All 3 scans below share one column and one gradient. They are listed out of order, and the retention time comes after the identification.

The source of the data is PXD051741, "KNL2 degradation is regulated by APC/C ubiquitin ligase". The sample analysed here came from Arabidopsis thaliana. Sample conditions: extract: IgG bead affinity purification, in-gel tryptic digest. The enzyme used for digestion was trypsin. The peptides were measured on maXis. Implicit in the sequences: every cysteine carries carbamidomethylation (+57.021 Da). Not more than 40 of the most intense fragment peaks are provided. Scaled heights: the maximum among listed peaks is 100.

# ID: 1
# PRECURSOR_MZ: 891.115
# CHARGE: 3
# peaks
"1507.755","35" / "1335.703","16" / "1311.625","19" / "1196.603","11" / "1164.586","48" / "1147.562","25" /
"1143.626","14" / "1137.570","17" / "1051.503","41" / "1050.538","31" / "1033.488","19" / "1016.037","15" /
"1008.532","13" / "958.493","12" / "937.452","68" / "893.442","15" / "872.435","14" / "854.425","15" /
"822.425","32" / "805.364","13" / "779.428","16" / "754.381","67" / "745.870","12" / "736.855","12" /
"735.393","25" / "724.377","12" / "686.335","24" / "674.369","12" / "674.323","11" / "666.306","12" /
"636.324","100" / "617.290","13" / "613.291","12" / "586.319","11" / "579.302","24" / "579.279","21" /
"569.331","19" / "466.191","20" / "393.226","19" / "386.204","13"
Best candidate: SSYGAISNTGIIPVSSSLDSVGWFAR
Certainty: 99%
Could also be: none found
Peak assignments: 393.226 y3, 579.302 y4, 636.324 y5, 735.393 y6, 822.425 y7, 937.452 y8, 1050.538 y9, 1137.570 y10, 1311.625 y12, 1507.755 y14, 754.381 y14++, 466.191 b5, 579.279 b6, 666.306 b7, 1051.503 b11, 1164.586 b12, 745.870 y14-NH3++, 1033.488 b11-H2O, 1147.562 b12-NH3, 386.204 int AISN
RT (min): 68.1

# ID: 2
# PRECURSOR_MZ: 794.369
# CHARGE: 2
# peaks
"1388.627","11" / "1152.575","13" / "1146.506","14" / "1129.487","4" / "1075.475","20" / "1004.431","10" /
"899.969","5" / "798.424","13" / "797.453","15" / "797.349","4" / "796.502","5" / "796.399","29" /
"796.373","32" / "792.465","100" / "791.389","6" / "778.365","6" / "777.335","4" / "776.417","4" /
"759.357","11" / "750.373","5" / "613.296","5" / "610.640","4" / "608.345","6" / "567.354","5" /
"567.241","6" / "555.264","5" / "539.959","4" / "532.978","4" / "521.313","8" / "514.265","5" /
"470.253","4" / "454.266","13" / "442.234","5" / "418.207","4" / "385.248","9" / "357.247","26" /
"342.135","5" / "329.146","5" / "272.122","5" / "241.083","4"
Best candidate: AQELAANMGFHQDR
Certainty: 99%
Could also be: none found
Peak assignments: 418.207 y3, 555.264 y4, 759.357 y6, 1004.431 y8, 1075.475 y9, 1146.506 y10, 1388.627 y12, 329.146 b3, 442.234 b4, 1129.487 y10-NH3
RT (min): 27.8

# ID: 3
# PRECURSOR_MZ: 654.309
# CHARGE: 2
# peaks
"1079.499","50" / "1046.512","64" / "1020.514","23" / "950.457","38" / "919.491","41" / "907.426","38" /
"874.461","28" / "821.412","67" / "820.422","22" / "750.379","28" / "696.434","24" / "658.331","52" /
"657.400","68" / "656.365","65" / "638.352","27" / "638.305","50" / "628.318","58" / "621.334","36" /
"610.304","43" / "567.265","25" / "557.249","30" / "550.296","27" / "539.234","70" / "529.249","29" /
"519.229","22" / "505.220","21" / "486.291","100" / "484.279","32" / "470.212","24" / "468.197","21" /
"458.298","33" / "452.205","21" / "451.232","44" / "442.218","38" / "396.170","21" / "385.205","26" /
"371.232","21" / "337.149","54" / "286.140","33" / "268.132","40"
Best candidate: EVEEAEAVFER
Certainty: 99%
Could also be: none found
Peak assignments: 451.232 y3, 550.296 y4, 621.334 y5, 750.379 y6, 821.412 y7, 950.457 y8, 1079.499 y9
RT (min): 35.8